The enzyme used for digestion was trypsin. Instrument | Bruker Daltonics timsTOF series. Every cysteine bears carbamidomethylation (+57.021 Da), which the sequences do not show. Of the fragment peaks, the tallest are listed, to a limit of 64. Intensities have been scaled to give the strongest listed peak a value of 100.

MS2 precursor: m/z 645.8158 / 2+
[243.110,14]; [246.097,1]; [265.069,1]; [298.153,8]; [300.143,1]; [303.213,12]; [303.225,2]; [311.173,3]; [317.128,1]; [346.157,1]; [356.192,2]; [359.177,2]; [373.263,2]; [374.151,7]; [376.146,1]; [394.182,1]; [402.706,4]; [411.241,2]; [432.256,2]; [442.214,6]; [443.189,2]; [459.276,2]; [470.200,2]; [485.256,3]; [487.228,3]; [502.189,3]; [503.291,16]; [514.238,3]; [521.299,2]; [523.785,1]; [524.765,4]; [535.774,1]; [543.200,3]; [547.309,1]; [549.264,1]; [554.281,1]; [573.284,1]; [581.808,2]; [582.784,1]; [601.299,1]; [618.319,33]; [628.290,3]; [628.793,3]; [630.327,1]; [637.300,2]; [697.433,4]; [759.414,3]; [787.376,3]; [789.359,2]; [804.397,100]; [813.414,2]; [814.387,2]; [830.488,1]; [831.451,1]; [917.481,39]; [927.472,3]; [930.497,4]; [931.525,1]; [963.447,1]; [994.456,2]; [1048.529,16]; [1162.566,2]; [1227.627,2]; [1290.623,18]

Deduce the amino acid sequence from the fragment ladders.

Since the precursor at m/z 645.8158 has charge 2+, its neutral mass is 1289.617 Da.

In the y series, reading runs from the C-terminus and begins at water plus a proton (19.018):
y2 303.213: +284.195 = perhaps K + R (order unknown)
y3 432.256: +129.043 = E
y4 503.291: +71.035 = A
y5 618.319: +115.028 = D
y6 804.397: +186.078 = W
y7 917.481: +113.084 = L/I
y8 1048.529: +131.048 = M
y9 1162.566: +114.037 = N
Final y -> MH+: 128.06 = perhaps Q, or A + G (order unknown)

The b ladder begins at 1.007 (a proton) and is read from the N-terminus:
b? 243.110: +242.103 = perhaps N + Q (order unknown)
b? 374.151: +131.041 = M
b? 487.228: +113.077 = L/I

These singly charged ions give only part of the sequence: <128.06>NMLWDAE<284.195>. Leu and Ile weigh the same, so both are written L.

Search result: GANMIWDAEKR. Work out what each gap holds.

GA weighs 128.059, for the gap of 128.06.
KR weighs 284.196, for the gap of 284.195.
The whole peptide comes to 1289.619 Da, against 1289.617 measured.

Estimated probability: 0.99
Fragment ions: {"804.397": "y6", "917.481": "y7", "618.319": "y5", "1290.623": "p", "503.291": "y4", "1048.529": "y8", "243.110": "b3", "303.213": "y2", "374.151": "b4", "402.706": "y6^2", "524.765": "y8^2", "487.228": "b5", "502.189": "int(WDAE)", "787.376": "y6-NH3", "1162.566": "y9", "637.300": "p-NH3^2", "470.200": "b5-NH3", "359.177": "int(NMI)", "432.256": "y3", "346.157": "a4", "601.299": "y5-NH3", "394.182": "y6-NH3^2", "317.128": "int(ANM)", "573.284": "y9-NH3^2"}